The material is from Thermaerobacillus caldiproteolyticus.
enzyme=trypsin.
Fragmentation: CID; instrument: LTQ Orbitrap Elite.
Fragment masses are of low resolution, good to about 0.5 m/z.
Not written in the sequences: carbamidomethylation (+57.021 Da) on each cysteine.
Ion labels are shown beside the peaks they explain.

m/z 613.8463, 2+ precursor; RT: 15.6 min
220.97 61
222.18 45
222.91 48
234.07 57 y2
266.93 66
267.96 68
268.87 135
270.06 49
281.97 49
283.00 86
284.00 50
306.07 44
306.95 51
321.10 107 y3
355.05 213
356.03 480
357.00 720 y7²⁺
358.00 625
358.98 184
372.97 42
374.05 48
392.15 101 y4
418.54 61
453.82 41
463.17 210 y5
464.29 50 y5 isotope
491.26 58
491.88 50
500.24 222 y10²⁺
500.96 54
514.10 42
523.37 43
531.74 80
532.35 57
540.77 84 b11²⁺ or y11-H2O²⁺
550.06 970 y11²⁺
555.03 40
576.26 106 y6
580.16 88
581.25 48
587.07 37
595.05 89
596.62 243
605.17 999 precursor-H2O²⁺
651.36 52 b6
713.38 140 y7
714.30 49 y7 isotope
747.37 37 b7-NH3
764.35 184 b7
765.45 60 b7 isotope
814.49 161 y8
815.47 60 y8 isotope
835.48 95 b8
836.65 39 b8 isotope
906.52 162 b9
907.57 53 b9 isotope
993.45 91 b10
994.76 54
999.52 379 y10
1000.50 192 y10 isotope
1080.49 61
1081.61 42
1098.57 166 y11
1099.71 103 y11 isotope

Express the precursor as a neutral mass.
Computed: 1225.678 Da. Method: (m/z − 1.00728) × 2.

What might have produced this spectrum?
* KVGQTHIAASSK: 0.99

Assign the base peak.
That's precursor-H2O²⁺ at m/z 605.17, in other words the whole peptide after loss of water.

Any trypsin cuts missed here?
1, C-terminal to K1.

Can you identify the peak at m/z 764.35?
The identity of the m/z 764.35 peak is b7: the first 7 residues (KVGQTHI), charge 1+.

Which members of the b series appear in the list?
b6, b7, b8, b9 and b10.